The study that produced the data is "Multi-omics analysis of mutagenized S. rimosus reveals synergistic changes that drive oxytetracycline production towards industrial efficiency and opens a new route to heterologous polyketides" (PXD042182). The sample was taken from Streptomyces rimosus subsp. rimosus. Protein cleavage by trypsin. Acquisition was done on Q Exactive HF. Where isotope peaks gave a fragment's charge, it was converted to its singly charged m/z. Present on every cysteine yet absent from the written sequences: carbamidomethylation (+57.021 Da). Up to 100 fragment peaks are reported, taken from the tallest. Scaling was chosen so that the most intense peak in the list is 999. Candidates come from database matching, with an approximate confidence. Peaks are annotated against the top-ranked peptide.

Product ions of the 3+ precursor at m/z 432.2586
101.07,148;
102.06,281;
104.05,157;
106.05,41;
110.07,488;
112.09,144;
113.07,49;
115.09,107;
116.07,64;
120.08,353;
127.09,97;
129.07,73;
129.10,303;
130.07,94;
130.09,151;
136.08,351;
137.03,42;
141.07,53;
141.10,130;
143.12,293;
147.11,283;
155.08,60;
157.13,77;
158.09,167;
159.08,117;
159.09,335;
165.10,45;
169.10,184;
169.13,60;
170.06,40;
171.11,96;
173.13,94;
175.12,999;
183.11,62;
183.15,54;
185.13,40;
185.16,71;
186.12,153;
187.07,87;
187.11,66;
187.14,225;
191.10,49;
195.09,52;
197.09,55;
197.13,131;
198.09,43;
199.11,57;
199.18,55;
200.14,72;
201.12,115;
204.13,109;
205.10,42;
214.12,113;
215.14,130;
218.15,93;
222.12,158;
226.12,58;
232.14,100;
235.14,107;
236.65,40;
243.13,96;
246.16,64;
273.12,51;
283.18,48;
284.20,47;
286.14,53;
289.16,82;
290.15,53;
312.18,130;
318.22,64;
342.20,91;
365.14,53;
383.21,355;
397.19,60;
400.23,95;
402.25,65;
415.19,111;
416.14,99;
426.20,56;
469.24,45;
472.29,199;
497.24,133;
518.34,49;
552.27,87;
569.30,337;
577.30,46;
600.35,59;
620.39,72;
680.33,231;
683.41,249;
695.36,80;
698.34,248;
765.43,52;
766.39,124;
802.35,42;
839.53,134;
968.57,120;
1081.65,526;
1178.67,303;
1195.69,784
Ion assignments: {"175.12": "y(1) +R", "232.14": "y(2) +G", "289.16": "y(3) +G", "402.25": "y(4) +L", "839.53": "y(8)", "968.57": "y(9) +E", "1081.65": "y(10) +L", "1195.69": "y(11) +N", "214.12": "b(2) +VN", "158.09": "y(1)-NH3", "1178.67": "y(11)-NH3", "197.09": "b(2)-NH3", "186.12": "a(2)", "102.06": "E immonium", "112.09": "R-NH3 immonium"}
Possible peptides: {"VNLERPLALGGR": "secure, 99%"}
Modifications: none; Share of listed intensity explained: 29%; Bond coverage: 8 of 11; Protein: Riboflavin synthase (ribE, A0ABY3ZAD9); Protein positions: 81-92; Precursor neutral mass: 1293.754 Da; Order not fixed by the main ion series: R5-A8